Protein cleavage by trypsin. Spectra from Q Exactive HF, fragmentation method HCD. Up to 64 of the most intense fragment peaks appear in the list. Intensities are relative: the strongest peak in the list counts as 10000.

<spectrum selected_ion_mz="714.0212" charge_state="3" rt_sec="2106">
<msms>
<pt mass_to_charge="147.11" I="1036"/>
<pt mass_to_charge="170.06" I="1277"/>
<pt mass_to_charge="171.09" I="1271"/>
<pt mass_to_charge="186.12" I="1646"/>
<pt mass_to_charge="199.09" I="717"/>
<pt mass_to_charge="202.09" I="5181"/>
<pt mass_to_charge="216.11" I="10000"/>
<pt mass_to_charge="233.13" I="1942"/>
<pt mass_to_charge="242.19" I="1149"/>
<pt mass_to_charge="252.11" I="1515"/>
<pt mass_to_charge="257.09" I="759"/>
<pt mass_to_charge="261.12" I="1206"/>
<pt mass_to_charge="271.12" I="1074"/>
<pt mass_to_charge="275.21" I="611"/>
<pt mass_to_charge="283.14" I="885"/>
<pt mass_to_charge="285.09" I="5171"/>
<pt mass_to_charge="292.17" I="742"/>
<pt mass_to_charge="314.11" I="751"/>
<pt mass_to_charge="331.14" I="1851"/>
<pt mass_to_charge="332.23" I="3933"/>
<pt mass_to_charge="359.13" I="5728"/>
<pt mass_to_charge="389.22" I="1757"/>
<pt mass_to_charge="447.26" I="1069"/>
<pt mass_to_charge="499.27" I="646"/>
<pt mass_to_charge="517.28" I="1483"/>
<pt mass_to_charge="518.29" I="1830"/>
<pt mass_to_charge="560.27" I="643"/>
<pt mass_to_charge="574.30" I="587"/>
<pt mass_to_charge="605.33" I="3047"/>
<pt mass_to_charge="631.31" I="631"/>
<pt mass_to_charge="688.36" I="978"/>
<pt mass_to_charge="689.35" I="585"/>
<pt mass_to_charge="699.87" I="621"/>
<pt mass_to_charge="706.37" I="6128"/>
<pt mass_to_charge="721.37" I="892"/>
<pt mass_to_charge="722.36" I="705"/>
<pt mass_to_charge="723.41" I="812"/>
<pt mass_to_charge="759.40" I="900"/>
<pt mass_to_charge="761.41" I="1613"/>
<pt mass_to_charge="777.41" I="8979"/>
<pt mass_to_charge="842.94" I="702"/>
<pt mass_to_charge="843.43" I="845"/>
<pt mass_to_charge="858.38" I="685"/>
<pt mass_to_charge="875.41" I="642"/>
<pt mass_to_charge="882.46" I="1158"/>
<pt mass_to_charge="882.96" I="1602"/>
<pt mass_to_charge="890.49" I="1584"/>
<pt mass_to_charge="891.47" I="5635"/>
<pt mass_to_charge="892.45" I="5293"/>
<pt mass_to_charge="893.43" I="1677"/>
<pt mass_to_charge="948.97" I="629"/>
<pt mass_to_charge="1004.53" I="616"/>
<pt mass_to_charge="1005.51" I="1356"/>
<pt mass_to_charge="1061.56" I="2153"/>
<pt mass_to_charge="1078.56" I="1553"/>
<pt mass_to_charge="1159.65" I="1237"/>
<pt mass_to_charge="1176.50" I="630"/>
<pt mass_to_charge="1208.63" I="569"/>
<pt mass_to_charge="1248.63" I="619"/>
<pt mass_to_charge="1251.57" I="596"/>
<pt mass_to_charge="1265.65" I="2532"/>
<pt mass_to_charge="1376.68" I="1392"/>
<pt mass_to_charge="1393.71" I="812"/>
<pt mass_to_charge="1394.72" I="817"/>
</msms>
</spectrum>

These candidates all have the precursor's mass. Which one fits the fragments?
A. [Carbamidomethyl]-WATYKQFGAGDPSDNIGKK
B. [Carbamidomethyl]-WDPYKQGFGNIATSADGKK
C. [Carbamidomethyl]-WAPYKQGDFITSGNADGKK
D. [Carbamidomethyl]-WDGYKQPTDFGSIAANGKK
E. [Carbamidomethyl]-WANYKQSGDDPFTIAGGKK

Pick B, [Carbamidomethyl]-WDPYKQGFGNIATSADGKK. Matched fragment ions of the b and y series: 5 for A, 20 for B, 7 for C, 7 for D and 5 for E.

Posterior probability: 90%
Fragment annotation: 147.11: y1 | 186.12: int GK | 216.11: a1 | 233.13: int PY-CO | 261.12: int PY | 275.21: y2 | 292.17: int YK | 331.14: a2 | 332.23: y3 | 359.13: b2 | 389.22: int PYK | 447.26: y4 | 517.28: int PYKQ | 518.29: y5 | 574.30: int PYKQG | 605.33: y6 | 688.36: y7-H2O | 706.37: y7 | 721.37: int PYKQGF | 759.40: y8-H2O | 761.41: y15++ | 777.41: y8 | 842.94: y16++ | 858.38: b6-NH3 | 875.41: b6 | 882.46: y17-H2O++ | 882.96: y17-NH3++ | 890.49: y9 | 891.47: y17++ | 948.97: y18++ | 1004.53: y10 | 1061.56: y11 | 1208.63: y12 | 1265.65: y13 | 1376.68: y14-NH3 | 1393.71: y14 | 1394.72: y14 13C